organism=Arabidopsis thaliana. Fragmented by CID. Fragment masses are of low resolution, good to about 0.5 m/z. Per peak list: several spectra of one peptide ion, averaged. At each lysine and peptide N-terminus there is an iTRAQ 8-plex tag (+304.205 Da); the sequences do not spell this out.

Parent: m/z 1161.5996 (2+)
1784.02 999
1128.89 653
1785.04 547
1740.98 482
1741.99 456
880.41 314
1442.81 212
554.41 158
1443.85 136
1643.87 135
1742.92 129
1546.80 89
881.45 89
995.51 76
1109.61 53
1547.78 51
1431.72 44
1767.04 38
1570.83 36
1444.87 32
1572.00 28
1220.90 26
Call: NYPPPLEVIDEYGADAVR
Posterior probability: 0.90
Mods: only the fixed ones | Chemical formula: C98[13C]7H160N25[15N]O33 | Calculated monoisotopic mass: 2321.1846 Da | Share of listed intensity explained: 47% | Backbone bonds with an ion: 5 of 17 | From protein: Isoleucine--tRNA ligase, cytoplasmic (At4g10320, F4JLM5) | Taxon: Arabidopsis thaliana
Peak annotations: 1740.98 y16 | 1741.99 y16 13C | 880.41 y8 | 1442.81 b10 | 554.41 a2 | 1443.85 b10 13C | 1643.87 y15 | 1546.80 y14 | 881.45 y8 13C | 995.51 y9 | 1547.78 y14 13C | 1431.72 y13-H2O